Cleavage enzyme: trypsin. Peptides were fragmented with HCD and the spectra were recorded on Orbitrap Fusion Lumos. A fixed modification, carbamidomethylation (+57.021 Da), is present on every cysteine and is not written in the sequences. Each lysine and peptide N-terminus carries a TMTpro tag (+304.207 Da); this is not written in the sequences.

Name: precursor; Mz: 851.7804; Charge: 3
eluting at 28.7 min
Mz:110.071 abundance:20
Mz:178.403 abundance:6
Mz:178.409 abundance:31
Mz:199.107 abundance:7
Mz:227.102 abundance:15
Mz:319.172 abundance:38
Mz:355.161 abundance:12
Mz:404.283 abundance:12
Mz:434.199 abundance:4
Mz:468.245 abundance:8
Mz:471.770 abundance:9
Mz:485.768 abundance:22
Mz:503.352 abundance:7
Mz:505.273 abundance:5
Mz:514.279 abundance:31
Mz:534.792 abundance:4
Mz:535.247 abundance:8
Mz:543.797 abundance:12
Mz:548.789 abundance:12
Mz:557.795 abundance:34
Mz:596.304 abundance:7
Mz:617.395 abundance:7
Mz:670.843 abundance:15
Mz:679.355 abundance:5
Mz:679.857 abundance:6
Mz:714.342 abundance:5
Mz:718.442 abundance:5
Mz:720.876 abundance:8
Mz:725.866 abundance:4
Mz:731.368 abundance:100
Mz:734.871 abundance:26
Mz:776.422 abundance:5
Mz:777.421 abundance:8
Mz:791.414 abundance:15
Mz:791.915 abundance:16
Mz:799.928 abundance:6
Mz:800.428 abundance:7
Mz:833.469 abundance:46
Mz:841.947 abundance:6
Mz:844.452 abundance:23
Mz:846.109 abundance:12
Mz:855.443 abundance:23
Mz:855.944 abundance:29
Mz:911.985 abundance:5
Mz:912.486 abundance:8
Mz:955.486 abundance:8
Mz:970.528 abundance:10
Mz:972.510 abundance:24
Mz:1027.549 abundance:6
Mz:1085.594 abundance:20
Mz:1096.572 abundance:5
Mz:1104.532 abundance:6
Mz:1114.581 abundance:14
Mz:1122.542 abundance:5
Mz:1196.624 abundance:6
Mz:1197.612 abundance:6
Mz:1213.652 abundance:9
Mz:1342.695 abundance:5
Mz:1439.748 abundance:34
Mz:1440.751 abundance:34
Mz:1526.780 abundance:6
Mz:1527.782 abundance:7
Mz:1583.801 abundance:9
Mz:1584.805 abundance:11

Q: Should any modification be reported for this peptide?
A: No, none.

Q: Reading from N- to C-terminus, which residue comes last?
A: Arginine (R).

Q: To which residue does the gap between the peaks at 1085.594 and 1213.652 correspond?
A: The distance between the peaks is 128.058, which fits the residue mass of glutamine (Q), 128.059.

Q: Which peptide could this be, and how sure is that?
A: VVNTDHGSPEQLQIPVTDSGR 0.99

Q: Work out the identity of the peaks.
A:
731.368 → y7
833.469 → b5
319.172 → y3
1440.751 → y13 isotope
1439.748 → y13
557.795 → b8^2
514.279 → b7^2
855.944 → b13^2 isotope
734.871 → b11^2
972.510 → y9
855.443 → b13^2
844.452 → y8
485.768 → b6^2
110.071 → immonium H
1085.594 → y10
791.915 → b12^2 isotope
670.843 → b10^2
791.414 → b12^2
227.102 → internal PE
1114.581 → b8
548.789 → b8-H2O^2
355.161 → internal PEQ
846.109 → p-NH3^3
404.283 → b1
1584.805 → y15 isotope
970.528 → b6
1213.652 → y11
1583.801 → y15
468.245 → internal PEQL
535.247 → y5
912.486 → b14^2 isotope
955.486 → y9-NH3
503.352 → b2
199.107 → internal PE-CO
596.304 → internal PEQLQ
1527.782 → y14 isotope
617.395 → b3
1526.780 → y14
1027.549 → b7
1196.624 → y11-NH3
1342.695 → y12
714.342 → y7-NH3
1096.572 → b8-H2O
911.985 → b14^2
718.442 → b4
505.273 → b7-H2O^2
534.792 → y10-NH3^2
434.199 → y4
725.866 → b11-H2O^2

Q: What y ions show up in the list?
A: y3, y4, y5, y7, y8, y9, y10, y11, y12, y13, y14 and y15.

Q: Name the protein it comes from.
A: Splicing regulator SDE2 (SDE2, Q6IQ49), residues 271 to 291.

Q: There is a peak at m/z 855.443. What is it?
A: m/z 855.443 is b13^2: the first 13 residues (VVNTDHGSPEQLQ), charge 2+.

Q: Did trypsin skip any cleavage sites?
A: Missed cleavages: none.